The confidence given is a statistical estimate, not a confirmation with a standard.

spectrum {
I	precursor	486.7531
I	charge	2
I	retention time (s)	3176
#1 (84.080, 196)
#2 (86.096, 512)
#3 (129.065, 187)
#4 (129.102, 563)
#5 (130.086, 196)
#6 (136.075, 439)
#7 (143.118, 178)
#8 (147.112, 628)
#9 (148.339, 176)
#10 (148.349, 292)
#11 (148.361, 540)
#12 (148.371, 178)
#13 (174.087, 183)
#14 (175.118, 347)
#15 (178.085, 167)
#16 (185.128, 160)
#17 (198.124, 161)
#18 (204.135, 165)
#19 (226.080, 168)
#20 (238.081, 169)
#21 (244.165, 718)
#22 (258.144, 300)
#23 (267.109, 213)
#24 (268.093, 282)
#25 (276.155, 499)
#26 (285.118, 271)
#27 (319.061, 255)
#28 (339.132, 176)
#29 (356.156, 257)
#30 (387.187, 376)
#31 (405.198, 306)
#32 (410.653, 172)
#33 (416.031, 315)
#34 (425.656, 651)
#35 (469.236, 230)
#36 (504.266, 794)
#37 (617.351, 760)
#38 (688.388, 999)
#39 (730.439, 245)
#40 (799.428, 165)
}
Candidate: [Acetyl]-NQAIVEEK (0.85)
Mods: acetylation on the N-terminus
Cleavages seen: 6 of 7
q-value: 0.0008
Peak assignments: 147.112 -> y1 +K, 276.155 -> y2 +E, 405.198 -> y3 +E, 504.266 -> y4 +V, 617.351 -> y5 +I, 688.388 -> y6 +A, 285.118 -> b2 +[Acetyl]-NQ, 356.156 -> b3 +A, 469.236 -> b4 +I, 129.102 -> y1-H2O, 130.086 -> y1-NH3, 258.144 -> y2-H2O, 387.187 -> y3-H2O, 267.109 -> b2-H2O, 268.093 -> b2-NH3, 339.132 -> b3-NH3, 129.065 -> a1, 185.128 -> int. AI, 84.080 -> immonium K-NH3, 86.096 -> immonium L/I

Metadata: For digestion, trypsin was used. Fragmentation technique: HCD.